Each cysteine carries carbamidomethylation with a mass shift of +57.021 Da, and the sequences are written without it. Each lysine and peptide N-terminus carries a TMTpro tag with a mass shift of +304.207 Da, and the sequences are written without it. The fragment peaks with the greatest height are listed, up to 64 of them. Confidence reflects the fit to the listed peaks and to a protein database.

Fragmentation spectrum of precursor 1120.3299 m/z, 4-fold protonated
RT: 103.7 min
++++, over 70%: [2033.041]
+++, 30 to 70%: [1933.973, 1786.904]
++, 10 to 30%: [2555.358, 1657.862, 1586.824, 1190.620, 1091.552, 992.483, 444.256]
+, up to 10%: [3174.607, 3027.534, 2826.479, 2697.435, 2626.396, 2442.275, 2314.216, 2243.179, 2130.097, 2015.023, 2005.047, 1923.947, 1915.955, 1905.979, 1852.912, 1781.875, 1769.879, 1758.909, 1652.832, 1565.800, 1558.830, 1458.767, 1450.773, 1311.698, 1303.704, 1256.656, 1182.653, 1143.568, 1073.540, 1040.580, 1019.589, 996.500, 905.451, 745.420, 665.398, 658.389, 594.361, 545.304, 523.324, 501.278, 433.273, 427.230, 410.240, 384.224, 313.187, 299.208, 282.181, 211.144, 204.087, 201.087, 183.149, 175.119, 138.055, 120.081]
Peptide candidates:
  QPRPQEAAEFQAEFVPIAQLAAESDFIVVSCSLTPATR	almost certain
Modifications: only the fixed ones
Formula: C193[13C]7H314N50[15N]2O62S
Error: -0.2 ppm
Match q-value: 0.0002
Taxon: Rattus norvegicus
Identified fragments: 120.081 (immonium F), 175.119 (y1), 183.149 (internal PI-28), 201.087 (internal EA), 211.144 (internal PI), 282.181 (internal PIA), 313.187 (internal IAQ), 384.224 (internal AQLA), 410.240 (internal PIAQ), 427.230 (y4-17), 433.273 (b1), 444.256 (y4), 523.324 (internal PIAQL), 545.304 (y5), 594.361 (internal PIAQLA), 658.389 (y6), 745.420 (y7), 905.451 (y8), 992.483 (y9), 1040.580 (b6), 1073.540 (y10-18), 1091.552 (y10), 1182.653 (b8), 1190.620 (y11), 1303.704 (y12), 1311.698 (b9), 1450.773 (y13), 1458.767 (b10), 1558.830 (a11), 1565.800 (y14), 1586.824 (b11), 1652.832 (y15), 1657.862 (b12), 1758.909 (a13), 1769.879 (b13-17), 1781.875 (y16), 1786.904 (b13), 1852.912 (y17), 1905.979 (a14), 1915.955 (b14-18), 1923.947 (y18), 1933.973 (b14), 2005.047 (a15), 2015.023 (b15-18), 2033.041 (b15), 2130.097 (b16), 2243.179 (b17), 2314.216 (b18), 2442.275 (b19), 2555.358 (b20), 2626.396 (b21), 2697.435 (b22), 2826.479 (b23)

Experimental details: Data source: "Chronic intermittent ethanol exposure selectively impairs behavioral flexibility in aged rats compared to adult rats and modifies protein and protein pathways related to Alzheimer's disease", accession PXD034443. The biological material was derived from Rattus norvegicus. Sample details: material: hippocampus; time: aged (70 weeks old at start); tmt mix: ethanol gavage and water gavage rats; fraction: 1. Enzymatic digestion was performed using trypsin. The mass spectrometer used for acquisition was Q Exactive HF.